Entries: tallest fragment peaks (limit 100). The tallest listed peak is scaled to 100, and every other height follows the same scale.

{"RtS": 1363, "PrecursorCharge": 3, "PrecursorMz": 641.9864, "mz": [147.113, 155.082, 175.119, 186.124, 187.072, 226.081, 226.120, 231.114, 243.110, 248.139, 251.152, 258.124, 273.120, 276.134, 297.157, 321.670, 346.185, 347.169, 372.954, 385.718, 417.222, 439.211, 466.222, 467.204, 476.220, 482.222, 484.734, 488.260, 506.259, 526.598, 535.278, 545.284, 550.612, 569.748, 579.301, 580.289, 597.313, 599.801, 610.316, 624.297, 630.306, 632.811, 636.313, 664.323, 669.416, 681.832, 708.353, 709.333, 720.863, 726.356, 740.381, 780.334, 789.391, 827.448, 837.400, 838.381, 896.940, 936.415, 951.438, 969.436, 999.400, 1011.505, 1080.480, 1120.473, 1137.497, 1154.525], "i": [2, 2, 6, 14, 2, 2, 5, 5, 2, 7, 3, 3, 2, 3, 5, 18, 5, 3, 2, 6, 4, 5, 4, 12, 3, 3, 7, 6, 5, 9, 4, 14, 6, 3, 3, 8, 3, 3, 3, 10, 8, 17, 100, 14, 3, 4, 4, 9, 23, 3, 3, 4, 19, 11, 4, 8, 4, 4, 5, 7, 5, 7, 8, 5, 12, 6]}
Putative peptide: QFAHLEENQGKPGAAGGGR (prob. 99%)
Modified residues: none
Molecular formula: C81H126N28O27
Theoretical neutral mass: 1922.9347 Da
Error: +1.4 ppm
Matched intensity: 80%
Bonds covered: 15 of 18
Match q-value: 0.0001
Order not fixed by the main ion series: Q1-F2
Fragment matches: internal-PG 155.082 | y(1) 175.119 | internal-GK 186.124 | internal-PGA 226.120 | internal-NQ 243.110 | a(2) 248.139 | internal-HL 251.152 | b(2)-18 258.124 | b(2) 276.134 | internal-PGAA 297.157 | y(8)(2+) 321.670 | y(4) 346.185 | b(3) 347.169 | y(9)(2+) 385.718 | y(5) 417.222 | b(4)-18 466.222 | b(4)-17 467.204 | b(8)-18(2+) 476.220 | y(6) 488.260 | y(16)(3+) 526.598 | y(12)(2+) 535.278 | y(7) 545.284 | b(5)-18 579.301 | b(5)-17 580.289 | b(5) 597.313 | y(13)(2+) 599.801 | b(11)-18(2+) 632.811 | p-17(3+) 636.313 | y(14)(2+) 664.323 | b(12)-17(2+) 681.832 | b(6)-18 708.353 | b(6)-17 709.333 | y(15)(2+) 720.863 | b(6) 726.356 | y(16)(2+) 789.391 | y(10) 827.448 | b(7)-18 837.400 | b(7)-17 838.381 | b(8)-18 951.438 | b(8) 969.436 | b(9)-17 1080.480 | b(10)-17 1137.497 | b(10) 1154.525

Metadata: organism=Arabidopsis thaliana. The study asks how the disordered TPLATE complex subunits AtEH1 and AtEH2 drive biomolecular condensation during clathrin-mediated endocytosis in plants. Proximity labelling with AtEH1 fused to TurboID in Arabidopsis cell suspension cultures identified proximal proteins, compared against a large set of TurboID experiments with unrelated baits. Conditions of this sample: strain: PSB-D; material: cell suspension culture. Digestion enzyme: trypsin. MS used: Q Exactive.